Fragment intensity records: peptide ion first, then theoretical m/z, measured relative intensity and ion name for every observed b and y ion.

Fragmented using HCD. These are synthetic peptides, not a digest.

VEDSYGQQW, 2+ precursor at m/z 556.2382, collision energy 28
205.097	100	y1
229.118	21	b2
333.156	17	y2
344.145	8	b3
431.177	7	b4
461.214	5	y3
518.236	3	y4
594.241	9	b5
651.262	4	b6
681.299	4	y5
779.321	10	b7
907.379	38	b8

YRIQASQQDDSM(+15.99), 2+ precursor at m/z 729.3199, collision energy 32
166.053	98	y1
253.085	78	y2
320.172	25	b2
368.112	11	y3
424.225	3	b7²⁺
433.256	12	b3
483.139	8	y4
488.254	3	b8²⁺
561.314	50	b4
611.198	10	y5
632.352	46	b5
719.383	34	b6
739.256	4	y6
826.288	3	y7
847.442	58	b7
897.325	3	y8
975.501	49	b8
1090.528	55	b9
1205.555	100	b10
1292.587	28	b11

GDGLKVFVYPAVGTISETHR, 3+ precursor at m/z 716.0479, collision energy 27
173.056	1	b2
175.119	7	y1
312.178	3	y2
343.161	4	b4
371.696	6	y6²⁺
408.734	2	b8²⁺
413.226	9	y3
422.220	7	y7²⁺
450.730	13	y8²⁺
471.256	4	b5
490.266	11	b9²⁺
500.265	16	y9²⁺
535.783	2	y10²⁺
538.792	23	b10²⁺
542.268	11	y4
570.325	12	b6
574.311	48	b11²⁺
584.309	58	y11²⁺
623.845	9	b12²⁺
629.300	58	y5
652.356	4	b13²⁺
665.841	13	y12²⁺
702.880	5	b14²⁺
715.375	2	y13²⁺
717.393	9	b7
742.384	26	y6
788.910	4	y14²⁺
802.938	2	b16²⁺
816.461	47	b8
838.444	5	y15²⁺
843.432	21	y7
900.453	100	y8
979.525	75	b9
986.512	2	b19²⁺
999.522	24	y9
1070.559	13	y10
1147.615	35	b11
1167.612	19	y11
1246.683	4	b12
1303.704	2	b13

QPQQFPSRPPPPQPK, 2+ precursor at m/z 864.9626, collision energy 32
147.113	14	y1
244.166	98	y2
354.177	25	b3
566.330	20	y5
752.407	28	y13²⁺
760.435	38	y7
791.910	20	b14²⁺
800.933	18	y14²⁺
969.490	13	b8
1100.621	100	y10
1247.690	21	y11
1375.748	18	y12
1485.760	21	b13
1503.807	22	y13

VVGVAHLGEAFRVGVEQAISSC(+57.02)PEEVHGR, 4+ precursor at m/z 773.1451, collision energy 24
175.119	6	y1
185.103	2	y3²⁺
199.144	13	b2
232.140	16	y2
234.638	4	y4²⁺
256.166	10	b3
355.234	8	b4
369.199	16	y3
412.206	63	y7²⁺
426.271	5	b5
468.268	11	y4
492.222	19	y8²⁺
535.738	14	y9²⁺
563.330	5	b6
579.254	21	y10²⁺
583.653	20	b17³⁺
597.310	11	y5
607.332	29	b18³⁺
618.846	3	b12²⁺
635.796	5	y11²⁺
645.027	12	b19³⁺
674.037	30	b20³⁺
676.414	8	b7
703.048	2	b21³⁺
726.353	10	y6
743.367	7	y20³⁺
805.389	13	y22³⁺
810.946	9	b16²⁺
823.406	100	y7
874.771	7	b25³⁺
874.976	22	b17²⁺
888.770	12	y24³⁺
910.494	70	b18²⁺
912.449	12	y25³⁺
953.480	5	b27³⁺
964.479	28	y27³⁺
967.036	27	b19²⁺
983.436	12	y8
1010.552	13	b20²⁺
1054.068	9	b21²⁺
1070.468	11	y9
1134.084	13	b22²⁺
1157.500	22	y10

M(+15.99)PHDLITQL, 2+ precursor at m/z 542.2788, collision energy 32
132.102	79	y1
260.160	26	y2
361.208	12	y3
412.702	17	b7²⁺
497.181	25	b4
610.265	100	b5
723.349	97	b6
824.397	18	b7
839.462	41	y7

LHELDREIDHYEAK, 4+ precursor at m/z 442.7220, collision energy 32
147.113	100	y1
218.150	54	y2
251.150	62	b2
324.161	10	y5²⁺
347.193	14	y3
380.193	16	b3
387.528	7	y9³⁺
420.211	6	b10³⁺
438.217	7	y7²⁺
447.227	9	b7²⁺
463.565	4	y11³⁺
474.565	4	b11³⁺
506.579	24	y12³⁺
510.256	30	y4
517.579	6	b12³⁺
552.266	38	y13³⁺
561.283	30	b9²⁺
580.788	4	y9²⁺
608.304	9	b5
629.812	14	b10²⁺
638.302	5	y10²⁺
647.315	11	y5
694.844	11	y11²⁺
759.365	12	y12²⁺
762.342	4	y6
1121.559	13	b9

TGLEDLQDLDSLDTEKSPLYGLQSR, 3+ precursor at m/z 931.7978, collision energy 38
159.076	38	b2
175.119	18	y1
262.151	12	y2
272.160	29	b3
390.210	12	y3
401.203	13	b4
467.261	1	y8²⁺
503.294	7	y4
510.777	1	y9²⁺
516.230	13	b5
560.315	41	y5
574.825	1	y10²⁺
629.314	3	b6
723.378	33	y6
747.383	1	y13²⁺
757.373	1	b7
836.462	10	y7
847.441	3	y15²⁺
872.400	3	b8
933.515	100	y8
961.497	2	y17²⁺
985.484	1	b9
1019.010	2	y18²⁺
1020.547	72	y9
1148.642	31	y10
1277.685	15	y11
1378.733	22	y12
1493.759	20	y13
1606.844	5	y14
1693.875	6	y15
1808.902	3	y16
1921.987	1	y17

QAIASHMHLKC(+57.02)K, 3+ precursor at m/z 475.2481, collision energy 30
147.113	10	y1
200.103	6	b2
274.665	1	y4²⁺
307.143	26	y2
313.187	3	b3
343.194	10	y5²⁺
408.715	11	y6²⁺
435.238	16	y3
477.244	26	y7²⁺
520.760	52	y8²⁺
548.323	15	y4
556.279	100	y9²⁺
559.300	1	b10²⁺
612.821	41	y10²⁺
639.316	10	b11²⁺
648.339	15	y11²⁺
685.381	22	y5
816.422	15	y6
953.481	1	y7
1040.513	3	y8

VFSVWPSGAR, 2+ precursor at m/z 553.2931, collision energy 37
175.119	16	y1
244.135	1	y5²⁺
247.144	30	b2
303.178	4	y3
334.176	14	b3
337.174	2	y6²⁺
390.210	7	y4
487.262	100	y5
619.324	1	b5
673.342	72	y6
772.410	20	y7
859.442	97	y8
860.430	17	b8
1006.510	12	y9

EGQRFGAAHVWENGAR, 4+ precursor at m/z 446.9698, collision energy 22
152.092	3	y3²⁺
175.119	8	y1
246.156	17	y2
303.178	67	y3
416.209	5	y7²⁺
417.220	64	y4
438.883	7	y12³⁺
477.731	8	b9²⁺
484.738	13	y8²⁺
490.916	46	y13³⁺
520.257	20	y9²⁺
527.265	8	b10²⁺
533.603	16	y14³⁺
546.263	16	y5
552.610	24	y15³⁺
555.776	36	y10²⁺
584.286	100	y11²⁺
657.821	30	y12²⁺
684.826	4	b12²⁺
732.342	25	y6
831.411	5	y7

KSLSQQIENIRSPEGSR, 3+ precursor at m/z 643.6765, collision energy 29
175.119	13	y1
216.134	7	b2
319.172	8	y3
329.218	3	b3
394.704	2	y7²⁺
451.246	2	y8²⁺
508.268	8	y9²⁺
514.772	3	b9²⁺
545.268	4	y5
572.789	8	y10²⁺
629.331	17	y11²⁺
672.367	2	b6
693.360	16	y12²⁺
757.390	18	y13²⁺
800.906	49	y14²⁺
805.928	5	b14²⁺
834.439	3	b15²⁺
857.448	43	y15²⁺
877.955	3	b16²⁺
900.964	100	y16²⁺

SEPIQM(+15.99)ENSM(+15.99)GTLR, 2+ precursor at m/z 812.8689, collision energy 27
175.119	2	y1
217.082	2	b2
288.203	1	y2
314.135	3	b3
389.251	1	y3
427.219	2	b4
446.272	2	y4
535.734	1	y9²⁺
555.277	1	b5
593.308	1	y5
599.763	6	y10²⁺
656.305	1	y11²⁺
680.340	2	y6
702.313	1	b6
704.832	100	y12²⁺
769.353	1	y13²⁺
794.383	3	y7
831.355	1	b7
923.425	3	y8
945.398	1	b8
1032.430	1	b9
1070.460	5	y9
1179.466	1	b10
1198.519	5	y10
1311.603	1	y11
1337.535	1	b12
1408.656	1	y12
1450.619	1	b13

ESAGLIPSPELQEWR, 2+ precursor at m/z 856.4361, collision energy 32
175.119	1	y1
217.082	1	b2
288.119	1	b3
345.140	5	b4
361.198	4	y2
458.225	14	b5
479.243	3	y7²⁺
490.241	1	y3
522.759	1	y8²⁺
571.285	4	y9²⁺
618.299	1	y4
627.828	1	y10²⁺
668.361	1	b7
731.383	3	y5
755.393	1	b8
860.426	1	y6
957.479	6	y7
1044.511	3	y8
1141.564	100	y9
1254.648	9	y10
1367.732	1	y11
1424.753	1	y12
1495.790	1	y13